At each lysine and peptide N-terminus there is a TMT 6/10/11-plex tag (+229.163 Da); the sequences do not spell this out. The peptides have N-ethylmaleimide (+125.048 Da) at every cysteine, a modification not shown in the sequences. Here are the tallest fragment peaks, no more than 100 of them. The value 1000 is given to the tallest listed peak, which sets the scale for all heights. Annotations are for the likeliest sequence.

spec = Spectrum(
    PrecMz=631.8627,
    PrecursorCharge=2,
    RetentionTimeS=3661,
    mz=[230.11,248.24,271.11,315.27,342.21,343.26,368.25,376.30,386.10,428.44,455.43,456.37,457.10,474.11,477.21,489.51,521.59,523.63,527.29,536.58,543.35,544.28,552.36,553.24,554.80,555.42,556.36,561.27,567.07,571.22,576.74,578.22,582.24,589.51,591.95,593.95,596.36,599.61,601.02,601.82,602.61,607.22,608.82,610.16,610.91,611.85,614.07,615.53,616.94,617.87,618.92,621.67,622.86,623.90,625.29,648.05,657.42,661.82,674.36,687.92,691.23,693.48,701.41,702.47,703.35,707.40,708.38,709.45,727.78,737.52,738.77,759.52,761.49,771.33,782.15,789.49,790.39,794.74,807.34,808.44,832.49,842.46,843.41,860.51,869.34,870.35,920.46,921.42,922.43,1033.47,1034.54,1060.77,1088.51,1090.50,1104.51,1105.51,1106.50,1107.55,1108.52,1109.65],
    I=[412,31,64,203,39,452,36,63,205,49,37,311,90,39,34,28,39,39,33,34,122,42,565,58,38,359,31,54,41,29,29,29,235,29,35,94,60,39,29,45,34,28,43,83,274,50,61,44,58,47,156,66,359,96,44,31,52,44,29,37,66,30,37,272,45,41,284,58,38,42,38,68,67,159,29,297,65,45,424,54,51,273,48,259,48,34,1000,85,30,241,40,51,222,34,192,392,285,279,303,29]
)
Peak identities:
* 474.11 = y3 +ACR
* 561.27 = y4 +S
* 708.38 = y5 +F
* 807.34 = y6 +V
* 920.46 = y7 +I
* 343.26 = b1 +I
* 456.37 = b2 +I
* 555.42 = b3 +V
* 702.47 = b4 +F
* 789.49 = b5 +S
* 860.51 = b6 +A
* 1088.51 = b7 +C
* 386.10 = y2-NH3
* 457.10 = y3-NH3
* 691.23 = y5-NH3
* 842.46 = b6-H2O
* 315.27 = a1
* 428.44 = a2
* 622.86 = prec-H2O^2
* 556.36 = b3 13C
* 703.35 = b4 13C
* 709.45 = y5 13C
* 808.44 = y6 13C
* 843.41 = b6-H2O 13C
* 921.42 = y7 13C
Possible sequences: {"IIVFSACR": "99%"}
Modifications: only the fixed ones; Molecular formula: C55[13C]4H96N13[15N]O14S; Monoisotopic mass: 1261.7056 Da; Mass error: +4.2 ppm; Explained intensity: 47%; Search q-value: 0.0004; Protein match: Rho GTPase-activating protein 1 (Arhgap1, Q5FWK3); Observed mass: 1261.711 Da

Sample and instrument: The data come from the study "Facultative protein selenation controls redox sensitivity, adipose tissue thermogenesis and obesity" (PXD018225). Material from Mus musculus was analysed. The protease used was trypsin. For these measurements the instrument was LTQ Orbitrap Velos and fragmentation was done by CID. Fragment m/z values are accurate only to about 0.5.